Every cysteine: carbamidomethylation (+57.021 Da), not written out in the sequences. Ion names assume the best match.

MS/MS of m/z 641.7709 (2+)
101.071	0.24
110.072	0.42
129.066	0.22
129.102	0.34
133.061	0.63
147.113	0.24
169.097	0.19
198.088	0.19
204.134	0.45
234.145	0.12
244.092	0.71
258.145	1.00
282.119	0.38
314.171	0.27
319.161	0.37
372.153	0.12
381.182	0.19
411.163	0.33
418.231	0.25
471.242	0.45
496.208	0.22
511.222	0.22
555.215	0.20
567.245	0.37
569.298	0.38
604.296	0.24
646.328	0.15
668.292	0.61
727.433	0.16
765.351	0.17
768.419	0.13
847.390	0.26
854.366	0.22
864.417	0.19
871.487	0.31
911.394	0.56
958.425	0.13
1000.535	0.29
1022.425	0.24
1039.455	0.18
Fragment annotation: {"147.11": "y1 +K", "234.15": "y2 +S", "381.18": "y3 +M[+15.9949]", "496.21": "y4 +D", "567.25": "y5 +A", "668.29": "y6 +T", "854.37": "y7 +W", "911.39": "y8 +G", "1039.46": "y9 +Q", "244.09": "b2 +DQ", "372.15": "b3 +Q", "129.10": "y1-H2O", "604.30": "y6-CH4SO", "847.39": "y8-CH4SO", "1022.43": "y9-NH3", "511.22": "y9-H2O++", "411.16": "b4-H2O", "101.07": "imm. Q"}
Peptide candidates:
  DQQGWTADM[+15.9949]SK (confident, 99%)
Mods: oxidation on M9 | Precursor mass error: -1.8 ppm | Explained intensity: 44% | Bond coverage: 9 of 10 | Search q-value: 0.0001 | Order taken from the database: D1-Q2

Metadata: The specimen is from Methylocystis hydrogenophila. Sample details: strain: SC2; material: cells. Protein digestion was performed with trypsin. Tandem mass spectra were obtained on Q Exactive.